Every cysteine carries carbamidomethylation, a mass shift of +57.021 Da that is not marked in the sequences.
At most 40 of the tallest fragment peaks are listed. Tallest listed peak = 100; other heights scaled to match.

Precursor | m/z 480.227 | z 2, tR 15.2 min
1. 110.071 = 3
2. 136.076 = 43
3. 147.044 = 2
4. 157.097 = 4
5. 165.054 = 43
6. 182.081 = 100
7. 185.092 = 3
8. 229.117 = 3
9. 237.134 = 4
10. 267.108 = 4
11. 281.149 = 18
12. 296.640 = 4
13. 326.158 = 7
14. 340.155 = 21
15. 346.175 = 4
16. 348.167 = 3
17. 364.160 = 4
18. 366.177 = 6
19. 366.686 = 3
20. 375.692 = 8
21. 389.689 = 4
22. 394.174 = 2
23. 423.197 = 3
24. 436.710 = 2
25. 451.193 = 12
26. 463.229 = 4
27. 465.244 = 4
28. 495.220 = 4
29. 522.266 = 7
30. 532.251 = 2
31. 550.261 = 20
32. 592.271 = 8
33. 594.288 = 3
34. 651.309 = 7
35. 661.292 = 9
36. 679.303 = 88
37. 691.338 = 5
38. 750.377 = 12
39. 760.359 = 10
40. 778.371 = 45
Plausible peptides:
* SPEHVEVY (prob. 0.99)
PTMs: none | Chemical formula: C43H62N10O15 | Monoisotopic mass: 958.4396 Da | Bonds covered: 6 of 7 | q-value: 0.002 | Protein's organism: Homo sapiens | Observed mass: 958.439 Da | Residues whose order the peaks leave open: E3-H4
Fragment annotation: 110.07 = immonium H | 136.08 = immonium Y | 157.10 = a2 | 182.08 = y1 | 185.09 = b2 | 229.12 = internal-VE | 237.13 = internal-HV | 267.11 = internal-EH | 281.15 = y2 | 340.16 = b6²⁺ | 348.17 = internal-EHV-H2O | 364.16 = internal-PEH | 366.18 = internal-EHV | 389.69 = b7²⁺ | 423.20 = a4 | 436.71 = y7²⁺ | 451.19 = b4 | 463.23 = internal-PEHV | 465.24 = internal-HVEV | 495.22 = internal-EHVE | 522.27 = a5 | 532.25 = b5-H2O | 550.26 = b5 | 592.27 = internal-PEHVE | 651.31 = a6 | 661.29 = b6-H2O | 679.30 = b6 | 691.34 = internal-PEHVEV | 750.38 = a7 | 760.36 = b7-H2O | 778.37 = b7

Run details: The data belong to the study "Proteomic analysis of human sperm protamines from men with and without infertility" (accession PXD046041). The material is from Homo sapiens. Recorded for this sample: material: sperm; extract: acid-extracted protamines, gel bands of protamine 1 and 2. The enzyme used for digestion was chymotrypsin. The instrument in this experiment was Orbitrap Fusion Lumos.